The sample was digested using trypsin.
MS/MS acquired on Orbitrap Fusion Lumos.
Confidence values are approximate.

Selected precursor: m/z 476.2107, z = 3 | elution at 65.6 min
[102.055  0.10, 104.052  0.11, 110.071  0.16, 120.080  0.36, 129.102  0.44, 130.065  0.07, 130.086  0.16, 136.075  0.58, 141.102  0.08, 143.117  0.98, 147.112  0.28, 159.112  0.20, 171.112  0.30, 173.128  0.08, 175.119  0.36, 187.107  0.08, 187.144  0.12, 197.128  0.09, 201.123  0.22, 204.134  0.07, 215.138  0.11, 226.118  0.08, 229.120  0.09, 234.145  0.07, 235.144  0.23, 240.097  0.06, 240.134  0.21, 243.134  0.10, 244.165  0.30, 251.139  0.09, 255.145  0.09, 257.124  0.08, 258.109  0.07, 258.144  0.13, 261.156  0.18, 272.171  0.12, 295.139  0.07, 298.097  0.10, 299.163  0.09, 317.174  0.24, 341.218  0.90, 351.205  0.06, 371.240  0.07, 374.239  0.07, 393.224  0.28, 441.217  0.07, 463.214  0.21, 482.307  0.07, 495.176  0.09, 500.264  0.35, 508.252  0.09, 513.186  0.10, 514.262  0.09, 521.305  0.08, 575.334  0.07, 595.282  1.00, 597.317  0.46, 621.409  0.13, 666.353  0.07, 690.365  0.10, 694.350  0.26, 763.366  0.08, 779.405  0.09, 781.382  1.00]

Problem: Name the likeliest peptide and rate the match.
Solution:
1. HC[Carbamidomethyl]QSWMPPMPR (prob. 99%)

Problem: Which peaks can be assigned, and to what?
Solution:
104.05	imm(M)
110.07	imm(H)
175.12	y1
255.15	y2-NH3
272.17	y2
298.10	b2
299.16	y5++
495.18	b4-H2O
500.26	y4
513.19	b4
597.32	y5